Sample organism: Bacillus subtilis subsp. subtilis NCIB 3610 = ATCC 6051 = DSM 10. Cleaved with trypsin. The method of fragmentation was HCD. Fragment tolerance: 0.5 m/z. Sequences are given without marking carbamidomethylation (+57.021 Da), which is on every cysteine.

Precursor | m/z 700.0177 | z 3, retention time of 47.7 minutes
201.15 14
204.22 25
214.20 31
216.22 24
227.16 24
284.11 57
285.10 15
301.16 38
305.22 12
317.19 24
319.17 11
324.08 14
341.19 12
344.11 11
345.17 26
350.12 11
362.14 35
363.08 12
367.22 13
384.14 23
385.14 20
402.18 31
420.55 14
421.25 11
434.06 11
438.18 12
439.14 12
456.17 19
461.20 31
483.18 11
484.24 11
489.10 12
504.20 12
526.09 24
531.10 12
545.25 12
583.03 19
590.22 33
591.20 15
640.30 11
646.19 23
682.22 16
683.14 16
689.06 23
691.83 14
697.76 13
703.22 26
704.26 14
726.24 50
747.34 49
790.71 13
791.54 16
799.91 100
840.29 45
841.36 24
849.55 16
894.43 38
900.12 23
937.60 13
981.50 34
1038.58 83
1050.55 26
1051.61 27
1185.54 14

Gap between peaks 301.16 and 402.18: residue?
A gap of 101.02 fits threonine (T), residue mass 101.05.

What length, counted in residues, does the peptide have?
The peptide is 19 residues long.

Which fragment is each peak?
- 204.22: y_2
- 284.11: b_2-17
- 301.16: b_2
- 305.22: y_3
- 362.14: y_4
- 363.08: y_4 13C
- 384.14: b_3-18
- 402.18: b_3
- 461.20: y_5
- 483.18: b_4-18
- 484.24: b_4-17 or y_14^3+
- 526.09: y_10^2+
- 583.03: y_11^2+
- 590.22: y_6
- 591.20: y_6 13C
- 640.30: y_12^2+
- 703.22: y_7
- 704.26: y_7 13C
- 726.24: y_14^2+
- 840.29: y_8
- 841.36: y_8 13C
- 1050.55: y_10

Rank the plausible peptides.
{"WNTVFGNDNPIHIEVGTGK": "99%"}